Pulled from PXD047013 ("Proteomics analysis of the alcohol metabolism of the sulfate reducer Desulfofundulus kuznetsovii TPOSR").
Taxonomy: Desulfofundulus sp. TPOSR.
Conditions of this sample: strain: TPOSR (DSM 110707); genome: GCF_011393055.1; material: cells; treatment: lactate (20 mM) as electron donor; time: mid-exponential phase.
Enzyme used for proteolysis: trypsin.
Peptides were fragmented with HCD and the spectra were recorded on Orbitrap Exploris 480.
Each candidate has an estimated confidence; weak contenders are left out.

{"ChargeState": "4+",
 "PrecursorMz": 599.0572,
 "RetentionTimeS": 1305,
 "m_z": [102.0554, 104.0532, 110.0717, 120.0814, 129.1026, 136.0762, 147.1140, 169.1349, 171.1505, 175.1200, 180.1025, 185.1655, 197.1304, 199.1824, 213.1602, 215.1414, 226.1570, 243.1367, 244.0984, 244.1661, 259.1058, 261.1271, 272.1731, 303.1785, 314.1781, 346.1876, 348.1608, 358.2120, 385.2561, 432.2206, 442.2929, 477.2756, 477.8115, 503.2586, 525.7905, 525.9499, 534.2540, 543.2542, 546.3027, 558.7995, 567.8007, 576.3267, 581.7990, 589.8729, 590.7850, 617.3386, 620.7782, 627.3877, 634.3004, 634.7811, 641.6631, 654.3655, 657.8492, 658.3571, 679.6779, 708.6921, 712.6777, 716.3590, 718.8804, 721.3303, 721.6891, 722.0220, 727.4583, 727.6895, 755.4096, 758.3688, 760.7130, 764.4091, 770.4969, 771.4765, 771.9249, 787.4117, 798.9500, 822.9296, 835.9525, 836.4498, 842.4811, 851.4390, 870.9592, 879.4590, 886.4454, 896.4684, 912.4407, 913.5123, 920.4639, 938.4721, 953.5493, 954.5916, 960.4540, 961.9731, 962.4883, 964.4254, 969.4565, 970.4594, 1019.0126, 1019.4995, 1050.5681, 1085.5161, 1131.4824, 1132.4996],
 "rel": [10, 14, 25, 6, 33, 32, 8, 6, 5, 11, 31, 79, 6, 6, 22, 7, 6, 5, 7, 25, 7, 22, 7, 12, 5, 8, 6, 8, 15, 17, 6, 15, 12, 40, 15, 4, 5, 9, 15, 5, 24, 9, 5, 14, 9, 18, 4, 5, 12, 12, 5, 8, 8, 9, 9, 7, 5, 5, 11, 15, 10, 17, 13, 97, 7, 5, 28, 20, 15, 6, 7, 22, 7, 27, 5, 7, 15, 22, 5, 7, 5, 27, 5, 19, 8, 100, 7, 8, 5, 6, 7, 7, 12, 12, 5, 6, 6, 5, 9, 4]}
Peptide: IVGSNMFAHESGIHADGALKNPK (99%)
Modified residues: none | Molecular formula: C104H165N31O32S | Monoisotopic mass: 2392.1958 Da | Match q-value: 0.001 | Measured neutral mass: 2392.200 Da | Residues the ladder does not order: S11-I13, G17-K20
Interpreted peaks:
- E immonium, 102.0554
- M immonium, 104.0532
- H immonium, 110.0717
- F immonium, 120.0814
- y1-H2O, 129.1026
- y1, 147.1140
- a2, 185.1655
- b2, 213.1602
- y2-H2O, 226.1570
- y2, 244.1661
- internal-GSN, 259.1058
- y3, 358.2120
- y10++, 525.7905
- y18+++, 641.6631
- y13++, 654.3655
- y19+++, 679.6779
- y20+++, 708.6921
- y14++, 718.8804
- y7, 727.4583
- y21+++, 727.6895
- y22+++, 760.7130
- y15++, 787.4117
- y16++, 822.9296
- y8, 842.4811
- y17++, 896.4684
- y9, 913.5123
- y18++, 961.9731
- y19++, 1019.0126
- y10, 1050.5681